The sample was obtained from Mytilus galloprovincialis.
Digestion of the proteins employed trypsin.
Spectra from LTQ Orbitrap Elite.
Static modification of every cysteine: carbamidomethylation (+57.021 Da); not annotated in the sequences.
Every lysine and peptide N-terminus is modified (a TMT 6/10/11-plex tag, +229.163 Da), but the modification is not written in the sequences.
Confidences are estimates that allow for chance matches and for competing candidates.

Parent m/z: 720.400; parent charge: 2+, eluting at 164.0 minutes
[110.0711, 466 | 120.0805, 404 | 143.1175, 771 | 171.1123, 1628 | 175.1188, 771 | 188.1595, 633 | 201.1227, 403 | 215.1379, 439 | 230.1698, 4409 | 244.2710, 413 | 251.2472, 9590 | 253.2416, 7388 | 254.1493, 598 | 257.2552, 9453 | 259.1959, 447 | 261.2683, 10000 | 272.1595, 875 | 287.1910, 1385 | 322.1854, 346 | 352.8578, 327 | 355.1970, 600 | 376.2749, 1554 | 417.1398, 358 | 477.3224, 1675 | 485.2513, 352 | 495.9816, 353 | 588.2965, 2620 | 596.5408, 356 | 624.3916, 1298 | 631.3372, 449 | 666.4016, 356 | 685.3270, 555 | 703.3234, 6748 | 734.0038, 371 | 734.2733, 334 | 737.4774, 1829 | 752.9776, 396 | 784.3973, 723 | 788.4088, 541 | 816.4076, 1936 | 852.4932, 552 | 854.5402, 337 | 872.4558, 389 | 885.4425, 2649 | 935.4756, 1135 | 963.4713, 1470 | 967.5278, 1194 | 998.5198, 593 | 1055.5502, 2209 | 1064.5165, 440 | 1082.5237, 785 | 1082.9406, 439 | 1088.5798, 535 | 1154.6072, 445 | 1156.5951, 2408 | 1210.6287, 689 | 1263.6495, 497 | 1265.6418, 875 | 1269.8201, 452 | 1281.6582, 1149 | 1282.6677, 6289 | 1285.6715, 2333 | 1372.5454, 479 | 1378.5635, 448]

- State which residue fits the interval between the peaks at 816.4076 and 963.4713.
  The interval measures 147.0637 and matches phenylalanine (F), residue mass 147.0684.

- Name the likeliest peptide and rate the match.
  GWDDLFTK
Estimated confidence: 99%

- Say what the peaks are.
  376.2749: y1 +K | 477.3224: y2 +T | 624.3916: y3 +F | 737.4774: y4 +L | 852.4932: y5 +D | 967.5278: y6 +D | 287.1910: b1 +G | 588.2965: b3 +WD | 703.3234: b4 +D | 816.4076: b5 +L | 963.4713: b6 +F | 1064.5165: b7 +T | 259.1959: a1 | 788.4088: a5 | 935.4756: a6 | 417.1398: WDD internal | 120.0805: imm. F | 230.1698: cleaved tag

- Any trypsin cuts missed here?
  It has none.